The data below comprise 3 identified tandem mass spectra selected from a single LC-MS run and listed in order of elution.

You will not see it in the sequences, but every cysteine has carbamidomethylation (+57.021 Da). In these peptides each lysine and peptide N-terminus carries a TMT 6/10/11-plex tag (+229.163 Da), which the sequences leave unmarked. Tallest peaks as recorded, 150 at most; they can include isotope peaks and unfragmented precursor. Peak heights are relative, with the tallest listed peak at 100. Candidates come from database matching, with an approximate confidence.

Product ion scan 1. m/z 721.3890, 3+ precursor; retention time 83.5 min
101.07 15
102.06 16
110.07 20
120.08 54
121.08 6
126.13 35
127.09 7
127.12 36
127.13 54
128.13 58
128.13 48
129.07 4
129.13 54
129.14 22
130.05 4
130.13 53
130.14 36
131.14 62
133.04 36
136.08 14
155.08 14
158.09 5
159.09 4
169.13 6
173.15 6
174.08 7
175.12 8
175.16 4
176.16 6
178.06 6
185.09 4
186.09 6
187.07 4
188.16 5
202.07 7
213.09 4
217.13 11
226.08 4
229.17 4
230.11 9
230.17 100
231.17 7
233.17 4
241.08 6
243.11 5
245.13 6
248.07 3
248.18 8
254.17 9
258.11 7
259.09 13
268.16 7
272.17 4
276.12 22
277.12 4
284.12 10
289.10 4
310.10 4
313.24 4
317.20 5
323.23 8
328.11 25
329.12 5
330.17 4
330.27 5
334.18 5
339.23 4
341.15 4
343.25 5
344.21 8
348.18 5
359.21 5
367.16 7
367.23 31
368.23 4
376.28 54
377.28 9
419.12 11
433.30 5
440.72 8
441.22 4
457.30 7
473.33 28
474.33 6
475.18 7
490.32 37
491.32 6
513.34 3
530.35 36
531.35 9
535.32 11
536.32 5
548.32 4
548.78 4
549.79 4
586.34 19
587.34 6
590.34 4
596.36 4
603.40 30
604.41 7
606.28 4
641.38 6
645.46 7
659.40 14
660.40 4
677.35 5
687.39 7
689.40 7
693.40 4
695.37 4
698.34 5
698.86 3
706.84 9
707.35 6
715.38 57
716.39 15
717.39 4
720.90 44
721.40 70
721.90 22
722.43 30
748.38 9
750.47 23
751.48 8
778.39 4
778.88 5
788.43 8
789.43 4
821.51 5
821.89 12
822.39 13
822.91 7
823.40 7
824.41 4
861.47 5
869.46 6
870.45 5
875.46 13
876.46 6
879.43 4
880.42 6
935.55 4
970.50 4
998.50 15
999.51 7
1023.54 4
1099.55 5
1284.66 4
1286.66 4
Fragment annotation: 376.28 y1, 490.32 y2, 603.40 y3, 750.47 y4, 821.51 y5, 935.55 y6, 344.21 b1, 457.30 b2, 586.34 b3, 715.38 b4, 869.46 b6, 998.50 b7, 1099.55 b8, 687.39 a4, 970.50 a7, 284.12 int EPG, 101.07 imm(Q), 102.06 imm(E), 120.08 imm(F), 230.17 cleaved tag, 126.13 reporter ion, 127.12 reporter ion, 127.13 reporter ion, 128.13 reporter ion, 128.13 reporter ion, 129.13 reporter ion, 129.14 reporter ion, 130.13 reporter ion, 130.14 reporter ion, 131.14 reporter ion, 121.08 imm(F) 13C, 231.17 cleaved tag 13C, 377.28 y1 13C, 491.32 y2 13C, 587.34 b3 13C, 716.39 b4 13C, 717.39 b4 13C2, 751.48 y4 13C, 999.51 b7 13C
ID: NLEEPGETQNAFLNK - 0.99
Molecular formula: C89[13C]8H154N22[15N]2O31; Mass error: +1.4 ppm; Intensity explained: 51%; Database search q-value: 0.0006; Residues the ladder does not order: P5-G6

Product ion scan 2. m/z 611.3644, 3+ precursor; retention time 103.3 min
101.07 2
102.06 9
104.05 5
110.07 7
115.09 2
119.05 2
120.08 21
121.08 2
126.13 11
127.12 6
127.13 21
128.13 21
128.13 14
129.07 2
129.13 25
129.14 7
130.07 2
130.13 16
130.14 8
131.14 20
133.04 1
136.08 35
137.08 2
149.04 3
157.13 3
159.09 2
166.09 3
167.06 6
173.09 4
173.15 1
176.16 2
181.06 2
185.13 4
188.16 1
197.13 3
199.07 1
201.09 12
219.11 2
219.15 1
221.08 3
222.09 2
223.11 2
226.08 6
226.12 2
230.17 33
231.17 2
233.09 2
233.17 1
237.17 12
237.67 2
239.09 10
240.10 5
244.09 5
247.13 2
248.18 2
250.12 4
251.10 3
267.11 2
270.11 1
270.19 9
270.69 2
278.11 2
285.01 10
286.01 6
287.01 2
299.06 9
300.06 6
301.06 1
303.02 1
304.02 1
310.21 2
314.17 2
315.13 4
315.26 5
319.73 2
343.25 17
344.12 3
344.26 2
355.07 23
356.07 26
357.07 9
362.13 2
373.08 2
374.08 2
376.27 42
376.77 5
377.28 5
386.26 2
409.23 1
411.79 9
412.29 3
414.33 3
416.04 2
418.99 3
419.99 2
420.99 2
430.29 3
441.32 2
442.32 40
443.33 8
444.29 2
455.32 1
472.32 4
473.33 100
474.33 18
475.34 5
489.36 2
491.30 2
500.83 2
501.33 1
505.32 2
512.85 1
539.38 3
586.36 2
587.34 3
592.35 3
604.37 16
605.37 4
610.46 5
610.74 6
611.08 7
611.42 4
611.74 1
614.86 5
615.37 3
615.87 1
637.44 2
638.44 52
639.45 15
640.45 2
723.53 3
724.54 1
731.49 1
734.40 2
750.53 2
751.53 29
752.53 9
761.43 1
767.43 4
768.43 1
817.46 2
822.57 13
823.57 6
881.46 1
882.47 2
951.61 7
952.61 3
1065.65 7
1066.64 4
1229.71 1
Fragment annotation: 376.27 y1, 473.33 y2, 237.17 y2++, 604.37 y3, 767.43 y4, 343.25 b1, 442.32 b2, 539.38 b3, 638.44 b4, 751.53 b5, 822.57 b6, 951.61 b7, 1065.65 b8, 455.32 y2-H2O, 586.36 y3-H2O, 315.26 a1, 414.33 a2, 723.53 a5, 157.13 int LA-CO, 173.09 int AE-CO, 185.13 int LA, 197.13 int VP, 201.09 int AE, 226.08 int EN-H2O, 244.09 int EN, 250.12 int NY-CO, 278.11 int NY, 310.21 int PVL, 314.17 int LAE, 315.13 int AEN, 102.06 imm(E), 104.05 imm(M), 136.08 imm(Y), 230.17 cleaved tag, 126.13 reporter ion, 127.12 reporter ion, 127.13 reporter ion, 128.13 reporter ion, 128.13 reporter ion, 129.13 reporter ion, 129.14 reporter ion, 130.13 reporter ion, 130.14 reporter ion, 131.14 reporter ion, 137.08 imm(Y) 13C, 231.17 cleaved tag 13C, 237.67 y2++ 13C, 344.26 b1 13C, 377.28 y1 13C, 443.33 b2 13C, 474.33 y2 13C, 475.34 y2 13C2, 605.37 y3 13C, 639.45 b4 13C, 640.45 b4 13C2, 724.54 a5 13C, 752.53 b5 13C, 768.43 y4 13C, 823.57 b6 13C, 952.61 b7 13C
ID: LVPVLAENYMPK - 0.99
Molecular formula: C80[13C]8H144N16[15N]2O21S; Mass error: +1.7 ppm; Intensity explained: 69%; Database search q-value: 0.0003; Residues the ladder does not order: none

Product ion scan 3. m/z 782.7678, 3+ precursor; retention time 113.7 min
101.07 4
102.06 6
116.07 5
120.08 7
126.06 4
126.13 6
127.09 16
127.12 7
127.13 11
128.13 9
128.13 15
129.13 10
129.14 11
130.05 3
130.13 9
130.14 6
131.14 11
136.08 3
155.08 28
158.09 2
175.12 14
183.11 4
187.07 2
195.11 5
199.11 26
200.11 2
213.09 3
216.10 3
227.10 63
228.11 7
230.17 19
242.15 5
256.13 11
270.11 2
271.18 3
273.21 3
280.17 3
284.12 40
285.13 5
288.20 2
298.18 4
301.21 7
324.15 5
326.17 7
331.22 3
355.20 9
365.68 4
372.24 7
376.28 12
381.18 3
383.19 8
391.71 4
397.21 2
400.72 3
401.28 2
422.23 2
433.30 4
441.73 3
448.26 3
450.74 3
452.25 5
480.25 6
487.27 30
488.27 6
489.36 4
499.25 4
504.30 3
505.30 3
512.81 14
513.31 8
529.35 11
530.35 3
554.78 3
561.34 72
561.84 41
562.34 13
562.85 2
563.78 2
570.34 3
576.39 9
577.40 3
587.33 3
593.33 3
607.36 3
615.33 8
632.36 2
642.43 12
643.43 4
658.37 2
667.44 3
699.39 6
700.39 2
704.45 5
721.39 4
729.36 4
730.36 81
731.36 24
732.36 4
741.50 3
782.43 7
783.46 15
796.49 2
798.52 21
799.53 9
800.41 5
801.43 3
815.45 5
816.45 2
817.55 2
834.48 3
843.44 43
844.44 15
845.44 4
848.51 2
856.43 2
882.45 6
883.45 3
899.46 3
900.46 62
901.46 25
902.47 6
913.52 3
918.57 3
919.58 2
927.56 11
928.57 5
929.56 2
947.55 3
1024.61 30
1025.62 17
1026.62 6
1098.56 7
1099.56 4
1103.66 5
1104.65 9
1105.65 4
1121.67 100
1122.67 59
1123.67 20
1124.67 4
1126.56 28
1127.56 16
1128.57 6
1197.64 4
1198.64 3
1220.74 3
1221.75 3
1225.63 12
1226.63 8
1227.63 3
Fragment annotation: 175.12 y1, 288.20 y2, 401.28 y3, 529.35 y5, 642.43 y6, 741.50 y7, 798.52 y8, 927.56 y9, 1024.61 y10, 512.81 y10++, 1121.67 y11, 561.34 y11++, 1220.74 y12, 301.21 b1, 372.24 b2, 487.27 b3, 615.33 b4, 730.36 b5, 843.44 b6, 900.46 b7, 1126.56 b9, 1225.63 b10, 158.09 y1-NH3, 271.18 y2-NH3, 504.30 y10-NH3++, 1103.66 y11-H2O, 1104.65 y11-NH3, 882.45 b7-H2O, 273.21 a1, 815.45 a6, 1098.56 a9, 127.09 int GP-CO, 155.08 int GP, 187.07 int AD, 195.11 int PP, 199.11 int PE-CO, 227.10 int PE, 242.15 int LGA, 284.12 int GPE, 324.15 int PPE, 326.17 int PEV, 381.18 int PPEG, 383.19 int DLGP, 480.25 int PPEGV, 593.33 int PPEGVL, 101.07 imm(Q), 102.06 imm(E), 230.17 cleaved tag, 126.13 reporter ion, 127.12 reporter ion, 127.13 reporter ion, 128.13 reporter ion, 128.13 reporter ion, 129.13 reporter ion, 129.14 reporter ion, 130.13 reporter ion, 130.14 reporter ion, 131.14 reporter ion, 200.11 int PE-CO 13C, 228.11 int PE 13C, 285.13 int GPE 13C, 488.27 b3 13C, 513.31 y10++ 13C, 530.35 y5 13C, 561.84 y11++ 13C, 562.34 y11++ 13C2, 562.85 y11++ 13C3, 643.43 y6 13C, 731.36 b5 13C, 732.36 b5 13C2, 799.53 y8 13C, 816.45 a6 13C, 844.44 b6 13C, 845.44 b6 13C2, 883.45 b7-H2O 13C, 901.46 b7 13C, 902.47 b7 13C2, 928.57 y9 13C, 929.56 y9 13C2, 1025.62 y10 13C, 1026.62 y10 13C2, 1099.56 a9 13C, 1105.65 y11-NH3 13C, 1122.67 y11 13C, 1123.67 y11 13C2, 1124.67 y11 13C3, 1127.56 b9 13C, 1128.57 b9 13C2, 1221.75 y12 13C, 1226.63 b10 13C, 1227.63 b10 13C2
ID: AADQDLGPEVPPEGVLGALLR - 0.99
Molecular formula: C101[13C]4H173N26[15N]O33; Mass error: +0.9 ppm; Intensity explained: 85%; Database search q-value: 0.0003; Residues the ladder does not order: P8-E9, G17-A18
Likely also present: TPAAETLSQLGQTLQSLK (3+), giving 376.28 y1, 489.36 y2, 570.34 b4, 576.39 y3, 699.39 b5, 704.45 y4, 913.52 b7

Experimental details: Taxonomy: Canis lupus familiaris. Sample details: material: cerebrospinal fluid. Enzymatic digestion was performed using trypsin. Spectrometer: Q Exactive Plus.